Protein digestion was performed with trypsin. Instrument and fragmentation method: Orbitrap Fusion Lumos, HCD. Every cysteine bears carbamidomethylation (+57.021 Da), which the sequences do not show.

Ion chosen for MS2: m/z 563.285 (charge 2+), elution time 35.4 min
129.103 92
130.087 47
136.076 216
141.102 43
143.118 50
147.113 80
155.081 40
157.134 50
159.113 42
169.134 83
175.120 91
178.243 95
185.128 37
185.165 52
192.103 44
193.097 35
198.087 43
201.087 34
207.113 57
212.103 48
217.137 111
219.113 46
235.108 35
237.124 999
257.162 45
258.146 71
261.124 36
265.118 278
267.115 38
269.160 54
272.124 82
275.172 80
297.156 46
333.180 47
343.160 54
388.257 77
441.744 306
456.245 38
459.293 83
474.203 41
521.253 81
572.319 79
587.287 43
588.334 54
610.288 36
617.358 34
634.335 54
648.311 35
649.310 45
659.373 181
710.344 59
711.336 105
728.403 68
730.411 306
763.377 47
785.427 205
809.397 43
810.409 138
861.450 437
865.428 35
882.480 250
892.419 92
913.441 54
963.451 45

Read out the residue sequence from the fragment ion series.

Neutral mass 1124.555 Da (precursor m/z 563.285, 2+).

Series: y; read from: C-terminus; start: water plus a proton (19.018):
y1 147.113: +128.095 = K
y2 275.172: +128.059 = Q
y3 388.257: +113.085 = L/I
y4 459.293: +71.036 = A
y5 588.334: +129.041 = E
y6 659.373: +71.039 = A
y7 730.411: +71.038 = A
y8 861.450: +131.039 = M
Gap from the last y ion to MH+: 264.11 = a gap that may be T + Y (this step gives no order)

These singly charged ions give only part of the sequence: [264.11]MAAEALQK. Read L as L or I.

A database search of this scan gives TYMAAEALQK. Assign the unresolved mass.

264.11: TY, 264.111 by calculation
The whole peptide comes to 1124.554 Da, against 1124.555 measured.

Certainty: near certain
Peak assignments: y1-18 (129.103), y1-17 (130.087), imm. Y (136.076), y1 (147.113), internal-AL-28 (157.134), internal-AL (185.128), internal-AE (201.087), a2 (237.124), y2-18 (257.162), y2-17 (258.146), b2 (265.118), internal-AAE (272.124), y2 (275.172), internal-AAEA (343.160), y3 (388.257), y4 (459.293), y5 (588.334), y6 (659.373), y7 (730.411), y8 (861.450)